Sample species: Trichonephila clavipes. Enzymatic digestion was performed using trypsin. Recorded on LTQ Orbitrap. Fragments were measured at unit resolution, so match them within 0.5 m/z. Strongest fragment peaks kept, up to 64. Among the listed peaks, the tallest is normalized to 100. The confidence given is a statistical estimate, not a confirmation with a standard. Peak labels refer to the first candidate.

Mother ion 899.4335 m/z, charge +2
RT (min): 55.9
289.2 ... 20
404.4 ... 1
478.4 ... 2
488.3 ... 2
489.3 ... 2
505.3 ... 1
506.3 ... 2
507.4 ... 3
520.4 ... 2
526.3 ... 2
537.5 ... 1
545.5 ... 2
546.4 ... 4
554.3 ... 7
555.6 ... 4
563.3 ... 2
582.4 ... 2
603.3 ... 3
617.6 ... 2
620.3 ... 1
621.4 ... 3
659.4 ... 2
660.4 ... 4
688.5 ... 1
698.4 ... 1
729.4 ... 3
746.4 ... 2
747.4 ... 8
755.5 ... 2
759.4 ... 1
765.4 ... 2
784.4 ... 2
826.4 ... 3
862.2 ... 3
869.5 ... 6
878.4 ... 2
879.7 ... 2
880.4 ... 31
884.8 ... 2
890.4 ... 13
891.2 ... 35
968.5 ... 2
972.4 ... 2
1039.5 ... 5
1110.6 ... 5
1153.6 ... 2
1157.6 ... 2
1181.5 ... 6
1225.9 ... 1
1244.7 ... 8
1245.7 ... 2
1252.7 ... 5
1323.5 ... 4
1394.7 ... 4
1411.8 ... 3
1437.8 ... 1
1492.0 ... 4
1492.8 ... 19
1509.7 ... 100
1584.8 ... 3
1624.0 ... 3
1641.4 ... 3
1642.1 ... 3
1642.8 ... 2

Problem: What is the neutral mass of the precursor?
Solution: Neutral mass = 2 × (m/z − 1.00728) = 1796.852 Da.

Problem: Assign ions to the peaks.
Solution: y3 +GGR = 289.2, y4 +D = 404.4, y6 +AA = 546.4, y9 +AAA = 759.4, y16 = 1244.7, y20 = 1584.8, b6 = 554.3, b10 = 826.4, b12 +AA = 968.5, b13 +A = 1039.5, b14 +A = 1110.6, b15 +A = 1181.5, b16 +A = 1252.7, b18 +AA = 1394.7, b19 +D = 1509.7, b11-NH3 = 880.4, b19-NH3 = 1492.8, a6 = 526.3, a11 = 869.5, precursor-H2O++ = 890.4, y16 13C = 1245.7

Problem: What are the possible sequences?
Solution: RGPGGESGGAAAAAAAAADGGR (99%)

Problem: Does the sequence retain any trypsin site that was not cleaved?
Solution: 1, C-terminal to R1.

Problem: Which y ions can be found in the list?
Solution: y3, y4, y6, y9, y16 and y20.

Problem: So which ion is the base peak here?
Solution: You are looking at b19 at m/z 1509.7, which corresponds to the first 19 residues (RGPGGESGGAAAAAAAAAD), charge 1+.